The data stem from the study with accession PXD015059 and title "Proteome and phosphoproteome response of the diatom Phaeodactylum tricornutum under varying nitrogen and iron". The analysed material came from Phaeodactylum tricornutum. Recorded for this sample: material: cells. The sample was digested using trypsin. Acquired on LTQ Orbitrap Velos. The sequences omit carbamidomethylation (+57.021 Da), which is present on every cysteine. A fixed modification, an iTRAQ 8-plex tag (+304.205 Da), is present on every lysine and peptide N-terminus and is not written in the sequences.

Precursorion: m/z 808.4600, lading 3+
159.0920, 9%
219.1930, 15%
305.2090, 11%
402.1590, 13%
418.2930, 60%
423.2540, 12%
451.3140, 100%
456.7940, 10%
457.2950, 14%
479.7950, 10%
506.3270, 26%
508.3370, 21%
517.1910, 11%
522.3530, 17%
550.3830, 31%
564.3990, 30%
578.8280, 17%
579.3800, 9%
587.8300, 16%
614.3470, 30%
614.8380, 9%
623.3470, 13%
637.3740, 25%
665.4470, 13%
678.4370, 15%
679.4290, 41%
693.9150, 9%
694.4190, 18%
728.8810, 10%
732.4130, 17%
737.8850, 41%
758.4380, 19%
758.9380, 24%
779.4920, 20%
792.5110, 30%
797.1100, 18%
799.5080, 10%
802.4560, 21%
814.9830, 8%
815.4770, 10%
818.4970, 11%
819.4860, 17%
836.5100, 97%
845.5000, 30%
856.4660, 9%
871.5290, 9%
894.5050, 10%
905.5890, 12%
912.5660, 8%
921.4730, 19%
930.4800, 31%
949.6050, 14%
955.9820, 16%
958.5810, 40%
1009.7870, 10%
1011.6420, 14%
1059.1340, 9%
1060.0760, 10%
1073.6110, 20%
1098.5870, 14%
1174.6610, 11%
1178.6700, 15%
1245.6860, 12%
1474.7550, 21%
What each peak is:
305.21 → intact tag
402.16 → int(DTAN)
418.29 → b1
451.31 → y1
564.40 → y2
665.45 → y3
732.41 → b4
779.49 → y4
802.46 → prec-H2O^3
818.50 → y5-H2O
819.49 → y5-NH3
836.51 → y5
845.50 → b5
949.61 → y6
958.58 → b6
1073.61 → b7
1174.66 → b8
1178.67 → y8
1245.69 → b9
1474.76 → b11
Sequence: LANEIIDTANDIGNTIK [secure]
Modified residues: only the fixed ones | Molecular formula: C91[13C]14H179N27[15N]2O35 | Calculated mass: 2422.3529 Da | Precursor error: +2.2 ppm | Matched intensity: 44% | Taxon: Phaeodactylum tricornutum | Measured neutral mass: 2422.358 Da